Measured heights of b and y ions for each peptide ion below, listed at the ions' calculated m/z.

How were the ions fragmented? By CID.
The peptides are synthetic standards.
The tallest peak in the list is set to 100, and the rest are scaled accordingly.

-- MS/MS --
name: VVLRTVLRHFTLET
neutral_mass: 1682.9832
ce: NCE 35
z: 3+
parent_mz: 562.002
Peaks
* 199.144;0.2 (b2)
* 249.108;1.5 (y2)
* 285.192;0.1 (b5++)
* 312.228;0.2 (b3)
* 334.726;0.2 (b6++)
* 362.192;0.6 (y3)
* 374.187;0.2 (y6++)
* 391.268;0.1 (b7++)
* 463.240;0.7 (y4)
* 469.319;1.4 (b8++)
* 537.848;3.6 (b9++)
* 558.314;0.1 (y9++)
* 569.377;0.1 (b5)
* 608.838;0.1 (y10++)
* 610.308;0.4 (y5)
* 611.383;6.9 (b10++)
* 661.906;16.6 (b11++)
* 668.445;0.6 (b6)
* 686.888;0.4 (y11++)
* 718.448;24.6 (b12++)
* 743.430;3.0 (y12++)
* 747.367;0.6 (y6)
* 781.529;0.3 (b7)
* 782.970;100.0 (b13++)
* 792.965;1.3 (y13++)
* 903.468;0.1 (y7)
* 937.631;0.1 (b8)
* 1016.552;0.1 (y8)

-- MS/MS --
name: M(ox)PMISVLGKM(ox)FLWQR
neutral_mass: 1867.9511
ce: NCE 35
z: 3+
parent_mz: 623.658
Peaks
* 175.119;0.3 (y1)
* 245.095;4.1 (b2)
* 245.132;4.1 (y3++)
* 301.674;0.5 (y4++)
* 303.178;3.0 (y2)
* 375.208;1.0 (y5++)
* 376.136;3.8 (b3)
* 448.726;5.1 (y6++)
* 489.220;22.6 (b4)
* 489.257;22.6 (y3)
* 512.773;3.2 (y7++)
* 541.284;13.1 (y8++)
* 560.782;3.0 (b10++)
* 576.252;3.0 (b5)
* 597.826;10.4 (y9++)
* 602.341;100.0 (y4)
* 634.316;0.6 (b11++)
* 647.360;6.2 (y10++)
* 675.320;1.9 (b6)
* 690.858;34.4 (b12++)
* 690.876;34.4 (y11++)
* 747.419;28.1 (y12++)
* 749.409;14.0 (y5)
* 783.898;0.9 (b13++)
* 788.404;4.9 (b7)
* 812.939;17.8 (y13++)
* 845.426;1.9 (b8)
* 861.465;13.5 (y14++)
* 896.445;10.2 (y6)
* 973.521;4.2 (b9)
* 1024.540;0.4 (y7)
* 1081.561;1.6 (y8)
* 1120.556;0.3 (b10)
* 1194.645;0.2 (y9)
* 1267.625;0.1 (b11)
* 1293.714;0.1 (y10)
* 1380.709;0.2 (b12)
* 1380.746;0.2 (y11)
* 1493.830;0.1 (y12)

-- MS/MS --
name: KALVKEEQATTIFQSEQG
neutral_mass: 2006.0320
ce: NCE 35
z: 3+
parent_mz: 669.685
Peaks
* 200.139;0.1 (b2)
* 204.098;3.4 (y2)
* 313.223;0.7 (b3)
* 333.140;1.1 (y3)
* 335.218;0.3 (b6++)
* 412.292;3.7 (b4)
* 420.173;6.0 (y4)
* 463.769;1.7 (b8++)
* 540.387;2.5 (b5)
* 548.231;7.2 (y5)
* 549.811;8.9 (b10++)
* 656.877;54.3 (b12++)
* 695.299;17.0 (y6)
* 730.411;25.9 (b13++)
* 794.441;72.5 (b14++)
* 798.381;0.7 (y14++)
* 798.472;0.7 (b7)
* 808.384;3.4 (y7)
* 837.957;25.2 (b15++)
* 847.915;0.8 (y15++)
* 902.478;100.0 (b16++)
* 904.457;2.1 (y16++)
* 909.431;5.0 (y8)
* 926.531;0.7 (b8)
* 939.976;3.9 (y17++)
* 966.507;1.2 (b17++)
* 997.568;0.5 (b9)
* 1010.479;1.6 (y9)
* 1081.516;0.8 (y10)
* 1098.615;0.4 (b10)
* 1199.663;0.1 (b11)
* 1209.575;0.3 (y11)
* 1312.747;0.1 (b12)
* 1459.816;0.1 (b13)